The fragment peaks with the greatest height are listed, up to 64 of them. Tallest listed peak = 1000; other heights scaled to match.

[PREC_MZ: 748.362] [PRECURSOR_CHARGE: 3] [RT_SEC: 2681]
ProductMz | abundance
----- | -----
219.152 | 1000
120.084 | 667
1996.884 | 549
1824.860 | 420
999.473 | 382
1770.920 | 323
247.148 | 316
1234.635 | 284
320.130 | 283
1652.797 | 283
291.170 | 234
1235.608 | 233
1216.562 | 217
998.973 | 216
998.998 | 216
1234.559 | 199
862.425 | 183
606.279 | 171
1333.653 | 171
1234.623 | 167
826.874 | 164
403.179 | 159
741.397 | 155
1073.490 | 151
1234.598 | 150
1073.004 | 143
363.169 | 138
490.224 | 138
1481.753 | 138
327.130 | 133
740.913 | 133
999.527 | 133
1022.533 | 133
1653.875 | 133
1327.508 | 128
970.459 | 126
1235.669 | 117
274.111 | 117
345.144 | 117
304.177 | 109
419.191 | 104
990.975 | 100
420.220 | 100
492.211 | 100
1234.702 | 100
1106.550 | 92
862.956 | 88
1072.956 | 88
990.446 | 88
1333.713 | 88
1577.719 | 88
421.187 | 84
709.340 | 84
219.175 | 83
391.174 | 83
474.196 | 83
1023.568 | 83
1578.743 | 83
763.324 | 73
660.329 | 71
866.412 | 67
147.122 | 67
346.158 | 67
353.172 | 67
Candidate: VFGDTAGDFVPDRFLGEEGSK
Assignment confidence: 0.99
Alternatives: nothing close
PTMs: none | Bond coverage: 14 of 20 | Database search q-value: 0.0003 | Measured neutral mass: 2242.064 Da
Fragment matches: 219.152 is a2, 247.148 is b2, 291.170 is y3, 304.177 is b3, 320.130 is internal-FGD, 345.144 is internal-GDTA, 403.179 is y4-NH3, 419.191 is b4, 420.220 is y4, 606.279 is y6, 763.324 is b8, 826.874 is y15 2+, 862.425 is y16 2+, 866.412 is y8, 970.459 is y18 2+, 990.446 is y19-NH3 2+, 998.973 is y19 2+, 999.473 is y19 2+ M+1, 1022.533 is y9, 1106.550 is b11, 1216.562 is y11-H2O, 1234.598 is y11, 1333.653 is y12, 1577.719 is y14-H2O, 1578.743 is y14-NH3, 1652.797 is y15, 1824.860 is y17, 1996.884 is y19

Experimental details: Species in the dataset: Arabidopsis thaliana and Zea mays. Sucrose-gradient flotation centrifugation of membranes, optional free-flow electrophoresis fractionation, acetone precipitation, overnight trypsin digestion; nanoLC on C18 ChromXP trap and analytical columns (120 min) coupled to a TripleTOF 5600 plus. The peptides come from proteins digested with trypsin. Data acquired on TripleTOF 5600.